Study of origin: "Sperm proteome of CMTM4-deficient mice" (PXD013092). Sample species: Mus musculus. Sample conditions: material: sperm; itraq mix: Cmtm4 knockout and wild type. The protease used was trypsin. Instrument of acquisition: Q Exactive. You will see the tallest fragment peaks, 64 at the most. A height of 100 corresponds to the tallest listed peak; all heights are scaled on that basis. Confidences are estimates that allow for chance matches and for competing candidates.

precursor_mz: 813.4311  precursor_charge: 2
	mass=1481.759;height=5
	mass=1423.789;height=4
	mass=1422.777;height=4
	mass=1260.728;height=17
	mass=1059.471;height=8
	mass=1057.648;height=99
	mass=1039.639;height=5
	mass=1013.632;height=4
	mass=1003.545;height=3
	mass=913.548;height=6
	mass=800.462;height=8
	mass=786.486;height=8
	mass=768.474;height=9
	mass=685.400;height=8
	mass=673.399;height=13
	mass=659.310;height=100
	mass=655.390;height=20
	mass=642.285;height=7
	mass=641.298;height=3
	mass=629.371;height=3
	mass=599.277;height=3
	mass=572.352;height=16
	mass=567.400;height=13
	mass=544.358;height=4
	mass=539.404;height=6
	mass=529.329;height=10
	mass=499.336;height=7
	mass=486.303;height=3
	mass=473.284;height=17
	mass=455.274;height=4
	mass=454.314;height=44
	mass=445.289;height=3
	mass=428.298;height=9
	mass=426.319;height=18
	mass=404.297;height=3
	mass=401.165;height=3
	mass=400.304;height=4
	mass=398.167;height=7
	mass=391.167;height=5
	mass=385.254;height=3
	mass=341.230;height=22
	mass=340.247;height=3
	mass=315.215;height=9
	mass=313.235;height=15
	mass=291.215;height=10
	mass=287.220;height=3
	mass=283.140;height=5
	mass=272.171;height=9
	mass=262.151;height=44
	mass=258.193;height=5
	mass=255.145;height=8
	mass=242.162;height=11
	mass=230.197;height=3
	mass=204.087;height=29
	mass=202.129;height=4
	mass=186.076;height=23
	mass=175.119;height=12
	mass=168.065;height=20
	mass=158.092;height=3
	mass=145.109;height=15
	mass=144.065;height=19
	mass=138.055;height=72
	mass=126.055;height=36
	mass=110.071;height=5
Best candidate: [iTRAQ4plex]-PVLLPSTDPGQDSR, confident, 99%
PTMs: an iTRAQ 4-plex tag on the N-terminus; Molecular formula: C67[13C]3H116N19[15N]O24; Precursor mass error: -4.0 ppm; Matched intensity: 37%; Source protein: Tektin-like protein 1 (Tektl1, Q9D4K7); Observed mass: 1624.848 Da; Order not fixed by the main ion series: P5-D8, P9-D12
Peak identities: 145.109 (cleaved tag); 158.092 (y1-NH3); 175.119 (y1); 242.162 (b1); 262.151 (y2); 283.140 (internal PGQ); 313.235 (a2); 341.230 (b2); 398.167 (internal DPGQ); 401.165 (internal PSTD); 426.319 (a3); 454.314 (b3); 539.404 (a4); 567.400 (b4); 641.298 (y6-H2O); 642.285 (y6-NH3); 659.310 (y6); 1059.471 (y10)